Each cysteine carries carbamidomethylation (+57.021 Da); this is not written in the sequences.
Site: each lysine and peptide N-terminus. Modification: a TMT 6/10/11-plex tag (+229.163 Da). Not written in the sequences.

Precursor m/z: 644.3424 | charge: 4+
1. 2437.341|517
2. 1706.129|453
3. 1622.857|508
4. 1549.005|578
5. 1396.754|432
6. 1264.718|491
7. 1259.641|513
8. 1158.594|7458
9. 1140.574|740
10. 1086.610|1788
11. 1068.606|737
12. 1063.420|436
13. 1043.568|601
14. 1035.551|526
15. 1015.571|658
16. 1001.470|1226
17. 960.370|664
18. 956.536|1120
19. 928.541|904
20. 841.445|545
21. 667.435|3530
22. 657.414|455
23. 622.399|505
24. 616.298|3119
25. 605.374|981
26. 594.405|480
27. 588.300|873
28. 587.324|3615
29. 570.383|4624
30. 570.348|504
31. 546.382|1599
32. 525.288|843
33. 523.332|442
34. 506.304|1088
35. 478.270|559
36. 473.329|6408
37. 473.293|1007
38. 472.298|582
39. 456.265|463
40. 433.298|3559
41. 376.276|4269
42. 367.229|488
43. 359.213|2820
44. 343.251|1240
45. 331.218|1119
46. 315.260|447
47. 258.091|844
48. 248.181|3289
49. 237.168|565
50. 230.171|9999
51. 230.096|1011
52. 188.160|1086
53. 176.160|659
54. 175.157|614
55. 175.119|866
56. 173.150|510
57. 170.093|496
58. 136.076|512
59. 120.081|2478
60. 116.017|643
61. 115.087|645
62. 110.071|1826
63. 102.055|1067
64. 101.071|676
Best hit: EPCPPPKCPEPCPPPK 99%
Modified residues: only the fixed ones
Elemental formula: C106[13C]12H187N24[15N]3O30S3
Precursor error: -0.3 ppm
Intensity explained: 43%
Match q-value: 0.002
Measured neutral mass: 2573.340 Da
Termini: one end was not made by the enzyme
Ions assigned:
102.06  E immonium
230.17  cleaved tag
237.17  y2 2+
331.22  a1
359.21  b1
376.28  y1
456.27  b2
473.33  y2
570.38  y3
588.30  a3
616.30  b3
667.44  y4
841.45  internal-PKCPE
1035.55  y7-H2O
1264.72  b7

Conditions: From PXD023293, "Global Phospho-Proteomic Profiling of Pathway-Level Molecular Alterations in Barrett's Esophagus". Derived from Homo sapiens. Experimental condition: material: esophageal biopsy; multiplexed: Barrett's esophagus, paired adjacent normal and non-Barrett's control biopsies. Proteolytic enzyme: trypsin. Acquisition instrument: Q Exactive HF-X. Fragment peaks have been charge-reduced to 1+ wherever their charge could be determined.